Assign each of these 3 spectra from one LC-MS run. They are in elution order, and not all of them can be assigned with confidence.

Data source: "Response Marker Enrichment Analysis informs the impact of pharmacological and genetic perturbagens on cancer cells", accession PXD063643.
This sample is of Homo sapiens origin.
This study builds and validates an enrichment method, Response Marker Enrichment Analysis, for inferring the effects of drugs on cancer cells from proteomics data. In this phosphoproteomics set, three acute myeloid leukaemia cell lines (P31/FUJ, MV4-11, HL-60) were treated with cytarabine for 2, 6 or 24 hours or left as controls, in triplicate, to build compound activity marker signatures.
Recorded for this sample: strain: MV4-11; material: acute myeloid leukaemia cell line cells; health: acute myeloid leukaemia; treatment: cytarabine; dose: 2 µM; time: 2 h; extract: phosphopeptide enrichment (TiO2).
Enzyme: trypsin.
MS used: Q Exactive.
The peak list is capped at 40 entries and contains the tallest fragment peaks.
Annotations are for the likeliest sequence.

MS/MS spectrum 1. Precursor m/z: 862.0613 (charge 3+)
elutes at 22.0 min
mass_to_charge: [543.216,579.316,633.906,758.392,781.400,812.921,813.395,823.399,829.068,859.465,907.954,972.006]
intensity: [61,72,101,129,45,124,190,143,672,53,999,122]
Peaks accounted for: 907.954 [y18^2+], 829.068 [p-98^3+], 758.392 [y15^2+], 972.006 [y19^2+], 579.316 [y11^2+], 543.216 [b8-98], 859.465 [y8]
Potential peptides:
- GS[+79.9663]SGGSGAKPSDAASEAARPATSTLNR as its M+1 isotope	unlikely, 20%
- GSS[+79.9663]GGSGAKPSDAASEAARPATSTLNR as its M+1 isotope	unlikely, 20%
- GSSGGS[+79.9663]GAKPSDAASEAARPATSTLNR as its M+1 isotope	unlikely, 20%
- something unlisted	possible, 40%
Positional isomers that this scan does not fully resolve.
Precursor neutral mass: 2583.162 Da (M+1 peak)

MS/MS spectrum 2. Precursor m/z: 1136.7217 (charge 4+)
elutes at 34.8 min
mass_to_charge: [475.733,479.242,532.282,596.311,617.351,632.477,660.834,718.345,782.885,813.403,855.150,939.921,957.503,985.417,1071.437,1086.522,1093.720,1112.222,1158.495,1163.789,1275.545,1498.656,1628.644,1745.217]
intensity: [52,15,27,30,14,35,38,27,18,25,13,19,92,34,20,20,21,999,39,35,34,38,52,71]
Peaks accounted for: 957.503 [y9], 475.733 [b8^2+], 660.834 [b11^2+], 1275.545 [b21-17^2+], 596.311 [b10^2+], 718.345 [b12^2+], 532.282 [b9^2+], 813.403 [b7], 1086.522 [y10], 939.921 [b16^2+], 617.351 [y5]
Potential peptides:
- LLRDDEAHLQEDQGEEEC[+57.0215]FHDC[+57.0215]SAS[+79.9663]FEEEPGADKVENK as its M+1 isotope	possible, 45%
- LLRDDEAHLQEDQGEEEC[+57.0215]FHDC[+57.0215]S[+79.9663]ASFEEEPGADKVENK as its M+1 isotope	possible, 45%
Positional isomers that this scan does not fully resolve.
Organism: Homo sapiens
Precursor neutral mass: 4542.858 Da (M+1 peak)

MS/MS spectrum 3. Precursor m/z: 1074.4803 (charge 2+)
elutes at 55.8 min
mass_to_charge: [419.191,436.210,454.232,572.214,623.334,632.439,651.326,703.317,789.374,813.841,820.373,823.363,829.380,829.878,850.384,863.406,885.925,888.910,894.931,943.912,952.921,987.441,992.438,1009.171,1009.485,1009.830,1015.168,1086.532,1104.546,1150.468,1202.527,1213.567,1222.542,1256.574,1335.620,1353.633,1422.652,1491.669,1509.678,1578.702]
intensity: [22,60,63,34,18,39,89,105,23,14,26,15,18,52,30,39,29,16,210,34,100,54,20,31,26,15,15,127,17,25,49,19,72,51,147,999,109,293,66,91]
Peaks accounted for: 1353.633 [y12], 1335.620 [y12-18], 1422.652 [y13-98], 703.317 [y6], 952.921 [y17^2+], 651.326 [int(PPATHF)], 1509.678 [y14-98], 987.441 [y8], 1256.574 [y11], 943.912 [y17-18^2+], 850.384 [y7]
Potential peptides:
- GSVPLSSS[+79.9663]PPATHFPDETEI	likely, 75%
- GSVPLSS[+79.9663]SPPATHFPDETEI	unlikely, 10%
- something unlisted	unlikely, 15%
Positional isomers that this scan does not fully resolve.
Organism: Homo sapiens
Precursor neutral mass: 2146.946 Da